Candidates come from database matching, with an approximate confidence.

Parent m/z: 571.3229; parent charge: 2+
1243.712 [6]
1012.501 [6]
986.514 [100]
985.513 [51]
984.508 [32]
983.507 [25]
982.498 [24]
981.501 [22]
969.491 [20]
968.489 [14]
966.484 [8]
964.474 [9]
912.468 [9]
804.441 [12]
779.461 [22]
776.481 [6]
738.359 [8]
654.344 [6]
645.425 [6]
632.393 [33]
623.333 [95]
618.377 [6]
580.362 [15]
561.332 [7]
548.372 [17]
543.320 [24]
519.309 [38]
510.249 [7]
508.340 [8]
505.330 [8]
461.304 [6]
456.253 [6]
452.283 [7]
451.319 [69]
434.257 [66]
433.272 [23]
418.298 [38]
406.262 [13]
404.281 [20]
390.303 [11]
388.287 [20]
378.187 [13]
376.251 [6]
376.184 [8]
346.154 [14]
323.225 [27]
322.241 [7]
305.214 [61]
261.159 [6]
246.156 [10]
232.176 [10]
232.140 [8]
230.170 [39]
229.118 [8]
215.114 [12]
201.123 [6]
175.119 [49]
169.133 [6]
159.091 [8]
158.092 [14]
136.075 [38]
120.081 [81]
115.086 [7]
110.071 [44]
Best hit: [TMTpro]-VDLFMGR
Assignment confidence: confident, 99%
Mods: a TMTpro tag on the N-terminus | Molecular formula: C45[13C]7H85N11[15N]2O13S | Precursor mass error: +2.3 ppm | Bonds covered: 6 of 6 | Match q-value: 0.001 | Source protein: Hepatocyte growth factor receptor (Met, P16056) | Position in protein: 426-432 | Taxon: Mus musculus | Measured neutral mass: 1140.631 Da | Stretches of unproven order: none
Interpreted peaks: 120.08 = imm F, 158.09 = y1-NH3, 175.12 = y1, 215.11 = y2-NH3, 232.14 = y2, 305.21 = whole tag, 346.15 = y3-NH3, 376.18 = internal DLF, 404.28 = b1, 510.25 = y4, 519.31 = b2, 623.33 = y5, 632.39 = b3, 738.36 = y6, 779.46 = b4

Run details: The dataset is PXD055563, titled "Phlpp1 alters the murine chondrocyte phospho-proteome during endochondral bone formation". In terms of species, the sample is from Mus musculus. Recorded for this sample: material: chondrocytes; extract: total protein (unenriched); fraction: 03. Digested with trypsin. The mass spectrometer was Orbitrap Fusion Lumos.